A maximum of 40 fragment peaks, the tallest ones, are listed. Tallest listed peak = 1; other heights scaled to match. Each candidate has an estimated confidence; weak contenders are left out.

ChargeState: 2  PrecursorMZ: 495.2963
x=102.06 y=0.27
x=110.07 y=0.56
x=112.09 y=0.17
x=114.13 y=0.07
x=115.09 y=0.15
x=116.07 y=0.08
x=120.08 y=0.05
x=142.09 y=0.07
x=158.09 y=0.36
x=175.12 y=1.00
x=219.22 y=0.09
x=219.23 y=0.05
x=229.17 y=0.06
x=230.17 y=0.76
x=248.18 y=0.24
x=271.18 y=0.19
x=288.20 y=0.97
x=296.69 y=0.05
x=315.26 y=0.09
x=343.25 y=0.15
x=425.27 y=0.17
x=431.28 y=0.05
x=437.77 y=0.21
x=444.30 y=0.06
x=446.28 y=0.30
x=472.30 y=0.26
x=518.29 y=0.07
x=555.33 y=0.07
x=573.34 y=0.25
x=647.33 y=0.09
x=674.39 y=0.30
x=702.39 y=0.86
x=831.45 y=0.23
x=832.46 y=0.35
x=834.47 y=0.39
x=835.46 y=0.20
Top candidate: unidentified

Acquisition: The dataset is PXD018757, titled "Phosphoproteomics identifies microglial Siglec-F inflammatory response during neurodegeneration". Taxon: Mus musculus. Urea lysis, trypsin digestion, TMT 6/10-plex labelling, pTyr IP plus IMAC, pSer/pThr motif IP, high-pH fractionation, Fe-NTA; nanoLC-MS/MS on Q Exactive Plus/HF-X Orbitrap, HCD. Sample conditions: method: TMT labelled, phosphopeptide enrichment, LC-MS/MS. Enzymatic digestion was performed using trypsin. Peptides were fragmented with HCD.